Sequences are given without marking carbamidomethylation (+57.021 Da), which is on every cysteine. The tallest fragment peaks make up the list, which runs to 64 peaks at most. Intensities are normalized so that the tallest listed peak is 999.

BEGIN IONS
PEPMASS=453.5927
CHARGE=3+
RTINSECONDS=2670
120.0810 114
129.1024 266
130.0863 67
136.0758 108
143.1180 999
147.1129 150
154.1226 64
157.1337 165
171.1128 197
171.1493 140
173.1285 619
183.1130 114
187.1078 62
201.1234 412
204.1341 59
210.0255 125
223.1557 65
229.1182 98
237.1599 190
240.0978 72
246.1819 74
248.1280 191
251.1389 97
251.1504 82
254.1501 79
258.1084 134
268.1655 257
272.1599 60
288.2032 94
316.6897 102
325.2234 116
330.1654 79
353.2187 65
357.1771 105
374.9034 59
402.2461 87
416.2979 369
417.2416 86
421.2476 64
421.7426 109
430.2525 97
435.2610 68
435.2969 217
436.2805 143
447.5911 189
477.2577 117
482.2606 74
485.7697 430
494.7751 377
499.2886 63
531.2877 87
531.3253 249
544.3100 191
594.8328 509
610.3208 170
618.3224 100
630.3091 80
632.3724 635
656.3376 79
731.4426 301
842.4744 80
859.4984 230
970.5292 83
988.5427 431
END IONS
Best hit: GLTVEQVTDLRK, 0.99
Modifications: none
Formula: C58H103N17O20
Theoretical neutral mass: 1357.7565 Da
Explained intensity: 72%
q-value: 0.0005
Neutral mass: 1357.756 Da
Residues whose order the peaks leave open: G1-L2, L10-R11
Assigned peaks: 129.1024 (y1-H2O); 130.0863 (y1-NH3); 143.1180 (a2); 147.1129 (y1); 171.1128 (b2); 173.1285 (TV-CO internal); 183.1130 (TV-H2O internal); 201.1234 (TV internal); 229.1182 (VE internal); 240.0978 (EQ-H2O internal); 254.1501 (b3-H2O); 258.1084 (EQ internal); 272.1599 (b3); 316.6897 (y5 2+); 330.1654 (TVE internal); 353.2187 (b4-H2O); 357.1771 (VEQ internal); 416.2979 (y3); 421.2476 (y7-H2O 2+); 421.7426 (y7-NH3 2+); 430.2525 (y7 2+); 447.5911 (parent-H2O 3+); 482.2606 (b5-H2O); 485.7697 (y8-H2O 2+); 494.7751 (y8 2+); 531.3253 (y4); 544.3100 (y9 2+); 594.8328 (y10 2+); 610.3208 (b6-H2O); 632.3724 (y5); 731.4426 (y6); 842.4744 (y7-NH3); 859.4984 (y7); 970.5292 (y8-H2O); 988.5427 (y8)

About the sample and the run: Experimental condition: organism: Lactiplantibacillus plantarum; strain: PCM 2675; material: extracellular vesicles; medium: MRS agar. The proteins underwent trypsin digestion. What were the spectra measured on? Q Exactive HF.